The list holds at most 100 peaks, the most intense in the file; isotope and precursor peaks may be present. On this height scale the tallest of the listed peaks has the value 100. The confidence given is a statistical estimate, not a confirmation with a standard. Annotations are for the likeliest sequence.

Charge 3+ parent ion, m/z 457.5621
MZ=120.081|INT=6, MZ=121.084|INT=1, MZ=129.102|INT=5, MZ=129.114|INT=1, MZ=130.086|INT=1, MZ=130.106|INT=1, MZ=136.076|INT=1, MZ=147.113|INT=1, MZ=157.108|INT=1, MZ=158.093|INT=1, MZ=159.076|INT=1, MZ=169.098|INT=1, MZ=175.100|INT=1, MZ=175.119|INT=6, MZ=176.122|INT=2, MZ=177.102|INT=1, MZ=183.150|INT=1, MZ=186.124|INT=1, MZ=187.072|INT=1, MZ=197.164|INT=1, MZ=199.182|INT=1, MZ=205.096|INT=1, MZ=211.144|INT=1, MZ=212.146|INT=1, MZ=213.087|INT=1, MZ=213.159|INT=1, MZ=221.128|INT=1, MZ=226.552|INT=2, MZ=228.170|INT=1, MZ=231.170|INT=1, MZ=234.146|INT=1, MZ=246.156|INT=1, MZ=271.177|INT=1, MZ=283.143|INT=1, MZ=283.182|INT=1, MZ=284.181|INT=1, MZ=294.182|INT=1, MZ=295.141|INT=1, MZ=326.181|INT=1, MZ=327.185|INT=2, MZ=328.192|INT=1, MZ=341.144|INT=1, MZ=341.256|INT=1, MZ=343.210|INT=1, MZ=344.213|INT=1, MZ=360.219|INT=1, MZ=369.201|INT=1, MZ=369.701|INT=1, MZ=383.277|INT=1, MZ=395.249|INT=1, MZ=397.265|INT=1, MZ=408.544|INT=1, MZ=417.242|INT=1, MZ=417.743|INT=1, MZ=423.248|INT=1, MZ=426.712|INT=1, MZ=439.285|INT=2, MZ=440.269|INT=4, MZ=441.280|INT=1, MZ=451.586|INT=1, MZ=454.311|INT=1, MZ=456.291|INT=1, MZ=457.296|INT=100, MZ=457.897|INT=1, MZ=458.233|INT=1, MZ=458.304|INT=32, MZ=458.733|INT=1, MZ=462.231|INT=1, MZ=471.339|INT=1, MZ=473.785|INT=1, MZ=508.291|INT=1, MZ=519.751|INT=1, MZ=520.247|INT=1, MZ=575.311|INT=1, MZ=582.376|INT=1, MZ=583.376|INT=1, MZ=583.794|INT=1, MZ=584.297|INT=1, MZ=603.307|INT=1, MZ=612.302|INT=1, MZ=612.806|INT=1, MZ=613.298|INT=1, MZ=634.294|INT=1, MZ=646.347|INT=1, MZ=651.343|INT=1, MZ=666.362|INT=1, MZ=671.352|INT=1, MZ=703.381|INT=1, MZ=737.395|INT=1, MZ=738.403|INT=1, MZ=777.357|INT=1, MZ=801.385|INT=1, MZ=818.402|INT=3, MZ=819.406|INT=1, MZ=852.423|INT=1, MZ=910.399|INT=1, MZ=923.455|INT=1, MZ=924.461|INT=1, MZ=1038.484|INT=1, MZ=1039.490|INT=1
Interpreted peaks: 147.113 is y1; 234.146 is y2; 666.362 is y5; 737.395 is y6; 369.201 is y6++; 852.423 is y7; 426.712 is y7++; 923.455 is y8; 462.231 is y8++; 1038.484 is y9; 519.751 is y9++; 583.794 is y10++; 612.302 is y11++; 205.096 is b2; 634.294 is b6; 129.102 is y1-H2O; 130.086 is y1-NH3; 603.307 is y11-H2O++; 158.093 is b3-H2O++; 177.102 is a2; 120.081 is imm(F); 129.114 is imm(R); 121.084 is imm(F) isotope; 130.106 is y1-H2O isotope; 369.701 is y6++ isotope; 584.297 is y10++ isotope; 612.806 is y11++ isotope; 738.403 is y6 isotope; 924.461 is y8 isotope; 1039.490 is y9 isotope
Sequence: FGKDADAFRESK
Probability correct: 99%
Alternatives: nothing close
Chemical formula: C60H91N17O20
Calculated mass: 1369.6626 Da
Precursor mass error: +1.3 ppm
Bonds covered: 9 of 11
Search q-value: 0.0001
Probably mixed in: RIIAQHNLNYK (3+), giving 383.277 is b3; 454.311 is b4; 582.376 is b5; 651.343 is y5

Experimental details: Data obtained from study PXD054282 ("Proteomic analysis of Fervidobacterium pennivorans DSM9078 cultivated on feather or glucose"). The material is from Fervidobacterium pennivorans DSM 9078. Proteins were extracted by bead-beating, briefly run into SDS-PAGE as a single band, alkylated and digested with trypsin. Peptides were analysed on an Orbitrap Exploris 480 in data-dependent mode and quantified by spectral counting. Digestion: trypsin. Mass spectrometer: Orbitrap Exploris 480.